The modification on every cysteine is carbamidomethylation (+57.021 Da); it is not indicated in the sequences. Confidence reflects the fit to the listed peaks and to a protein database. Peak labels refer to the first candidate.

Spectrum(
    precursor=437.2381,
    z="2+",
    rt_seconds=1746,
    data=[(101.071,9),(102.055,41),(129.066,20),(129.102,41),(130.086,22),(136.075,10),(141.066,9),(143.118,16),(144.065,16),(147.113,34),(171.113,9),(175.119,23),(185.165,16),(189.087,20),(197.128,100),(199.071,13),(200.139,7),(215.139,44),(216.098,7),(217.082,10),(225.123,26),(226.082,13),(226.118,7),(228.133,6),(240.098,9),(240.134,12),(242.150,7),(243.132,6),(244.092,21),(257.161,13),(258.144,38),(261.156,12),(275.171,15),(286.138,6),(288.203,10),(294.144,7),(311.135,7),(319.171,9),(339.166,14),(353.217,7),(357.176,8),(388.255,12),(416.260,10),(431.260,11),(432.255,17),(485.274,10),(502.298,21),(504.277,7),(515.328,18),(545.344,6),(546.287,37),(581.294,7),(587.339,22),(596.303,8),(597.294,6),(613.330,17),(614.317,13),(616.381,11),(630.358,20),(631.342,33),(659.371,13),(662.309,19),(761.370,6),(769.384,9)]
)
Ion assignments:
* 215.14 = a(2)
* 129.10 = y(1)-H2O
* 102.06 = a(1)
* 258.14 = y(2)-NH3
* 147.11 = y(1)
* 631.34 = y(5)
* 225.12 = b(2)-H2O
* 130.09 = y(1)-NH3
* 502.30 = y(4)
* 613.33 = y(5)-H2O
* 275.17 = y(2)
* 339.17 = internal-LEN-H2O
* 614.32 = y(5)-NH3
* 257.16 = y(2)-H2O
* 388.26 = y(3)
* 485.27 = y(4)-NH3
* 101.07 = Imm-Q
* 357.18 = internal-LEN
* 581.29 = b(5)-H2O
* 243.13 = b(2)
Assignment: ELENLQK (prob. 99%)
PTMs: none; Molecular formula: C37H64N10O14; Theoretical neutral mass: 872.4603 Da; Precursor error: +1.5 ppm; Matched intensity: 40%; Source protein: Leucine-rich repeat-containing protein 40 (LRRC40, Q9H9A6); Residues: 126-132; Taxon: Homo sapiens; Measured neutral mass: 872.462 Da

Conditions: organism=Homo sapiens. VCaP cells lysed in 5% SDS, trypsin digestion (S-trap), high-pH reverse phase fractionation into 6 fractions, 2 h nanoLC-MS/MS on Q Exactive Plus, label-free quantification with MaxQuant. Experimental condition: strain: VCaP; material: prostate cancer cell line. The peptides result from digestion with trypsin. Spectra were recorded on Q Exactive Plus using HCD fragmentation.